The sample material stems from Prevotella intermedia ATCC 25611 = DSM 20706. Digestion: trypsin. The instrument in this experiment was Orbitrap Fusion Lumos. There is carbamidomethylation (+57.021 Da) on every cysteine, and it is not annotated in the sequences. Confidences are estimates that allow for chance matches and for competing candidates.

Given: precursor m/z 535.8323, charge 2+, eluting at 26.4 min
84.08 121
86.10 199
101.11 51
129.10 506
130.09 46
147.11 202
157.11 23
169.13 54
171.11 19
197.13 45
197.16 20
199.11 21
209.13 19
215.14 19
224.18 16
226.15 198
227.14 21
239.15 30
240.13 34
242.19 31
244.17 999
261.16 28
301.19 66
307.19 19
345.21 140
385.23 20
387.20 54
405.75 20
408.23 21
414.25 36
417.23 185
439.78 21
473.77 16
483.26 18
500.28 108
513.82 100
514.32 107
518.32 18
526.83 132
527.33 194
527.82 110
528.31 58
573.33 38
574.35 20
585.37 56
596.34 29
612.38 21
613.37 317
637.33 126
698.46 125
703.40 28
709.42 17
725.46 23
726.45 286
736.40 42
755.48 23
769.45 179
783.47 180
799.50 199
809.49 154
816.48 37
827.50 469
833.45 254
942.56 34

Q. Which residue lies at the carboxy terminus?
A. Lysine [K].

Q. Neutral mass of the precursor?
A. M = (m/z − 1.00728) × 2 = 1069.650 Da.

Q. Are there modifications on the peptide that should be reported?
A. Yes, the peptide has deamidation on Q3.

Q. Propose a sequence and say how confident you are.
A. RTQ[Deamidated]IIITPK (prob. 95%)

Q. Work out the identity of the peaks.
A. immonium K-NH3 = 84.08, immonium L/I = 86.10, immonium K = 101.11, y1-H2O = 129.10, y1-NH3 = 130.09, y1 = 147.11, int(TP-CO) = 171.11, int(IT-H2O) = 197.13, int(TP) = 199.11, int(IT) = 215.14, y2-H2O = 226.15, y2-NH3 = 227.14, y2 = 244.17, b5 2+ = 307.19, y3 = 345.21, b3 = 387.20, b7 2+ = 414.25, b4-NH3 = 483.26, b4 = 500.28, precursor-H2O 2+ = 526.83, a5 = 585.37, b5-NH3 = 596.34, b5 = 613.37, a6 = 698.46, b6-NH3 = 709.42, b6 = 726.45, a7 = 799.50, b7-H2O = 809.49, b7 = 827.50

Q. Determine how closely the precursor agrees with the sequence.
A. The m/z calculates to 535.8320, so the error is +0.5 ppm.